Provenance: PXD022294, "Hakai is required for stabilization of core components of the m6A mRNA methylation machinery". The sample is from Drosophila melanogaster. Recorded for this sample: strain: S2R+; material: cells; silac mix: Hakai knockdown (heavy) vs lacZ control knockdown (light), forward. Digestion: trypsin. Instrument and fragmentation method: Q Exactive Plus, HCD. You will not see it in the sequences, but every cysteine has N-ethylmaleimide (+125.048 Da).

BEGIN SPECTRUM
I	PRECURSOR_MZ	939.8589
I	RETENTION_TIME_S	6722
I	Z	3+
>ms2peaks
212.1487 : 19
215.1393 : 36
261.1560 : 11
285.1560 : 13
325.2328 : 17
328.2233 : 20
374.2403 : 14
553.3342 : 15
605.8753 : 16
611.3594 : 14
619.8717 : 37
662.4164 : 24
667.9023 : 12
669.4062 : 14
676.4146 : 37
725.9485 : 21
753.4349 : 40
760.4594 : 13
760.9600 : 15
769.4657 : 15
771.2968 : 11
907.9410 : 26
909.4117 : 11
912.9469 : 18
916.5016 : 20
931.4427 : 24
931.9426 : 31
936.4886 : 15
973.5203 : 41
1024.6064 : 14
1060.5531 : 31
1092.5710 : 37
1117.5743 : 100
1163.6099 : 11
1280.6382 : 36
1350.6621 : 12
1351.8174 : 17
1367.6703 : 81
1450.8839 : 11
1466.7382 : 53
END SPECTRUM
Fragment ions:
ion	m/z
y2	212.1487
y3	325.2328
y8	753.4349
y9	916.5016
y10	973.5203
y11	1060.5531
y12	1117.5743
y13	1280.6382
y14	1367.6703
y15	1466.7382
b2	215.1393
b3	328.2233
b11^2	619.8717
b12	1351.8174
b12^2	676.4146
b13	1450.8839
b13^2	725.9485
b14^2	769.4657
b11-17^2	611.3594
b12-17^2	667.9023
b14-18^2	760.4594
b14-18^2 iso1	760.9600
Plausible peptides:
- TIILHK[Label:13C(6)15N(2)]PAENLIVSYGSGYGGNSLLGK[Label:13C(6)15N(2)] [confident, 99%]
Modified residues: a heavy SILAC label on K6 and a heavy SILAC label on K27
Theoretical neutral mass: 2816.5407 Da
Bonds covered: 13 of 26
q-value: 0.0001
From protein: Phosphoenolpyruvate carboxykinase [GTP] (Pepck1, P20007)
Location: 243-269
Precursor neutral mass: 2816.555 Da
Stretches of unproven order: T1-I2, L4-L11, G20-L24, G26-K27